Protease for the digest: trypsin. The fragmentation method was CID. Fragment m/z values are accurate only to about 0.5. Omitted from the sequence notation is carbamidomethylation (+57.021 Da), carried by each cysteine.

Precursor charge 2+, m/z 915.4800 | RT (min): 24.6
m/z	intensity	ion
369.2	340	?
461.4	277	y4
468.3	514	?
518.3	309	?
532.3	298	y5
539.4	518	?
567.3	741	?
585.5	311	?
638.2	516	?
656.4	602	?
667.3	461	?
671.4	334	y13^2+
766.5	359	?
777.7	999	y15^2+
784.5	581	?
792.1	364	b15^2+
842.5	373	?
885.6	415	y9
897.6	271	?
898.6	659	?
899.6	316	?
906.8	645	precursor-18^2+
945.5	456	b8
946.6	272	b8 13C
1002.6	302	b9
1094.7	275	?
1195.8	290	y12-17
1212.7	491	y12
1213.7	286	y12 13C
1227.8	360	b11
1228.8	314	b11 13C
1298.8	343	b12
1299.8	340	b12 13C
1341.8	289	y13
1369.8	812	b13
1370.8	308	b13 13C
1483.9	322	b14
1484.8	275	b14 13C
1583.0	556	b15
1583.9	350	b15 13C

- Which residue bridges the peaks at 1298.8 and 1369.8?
  A gap of 71.0 fits alanine (A), residue mass 71.0.

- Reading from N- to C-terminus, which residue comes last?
  It is lysine (K).

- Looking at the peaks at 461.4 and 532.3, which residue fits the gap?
  Gap of 70.9 observed, consistent with residue mass 71.0 for alanine (A).

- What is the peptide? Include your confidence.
  FEIVEGNRGPQAANVTK, 99%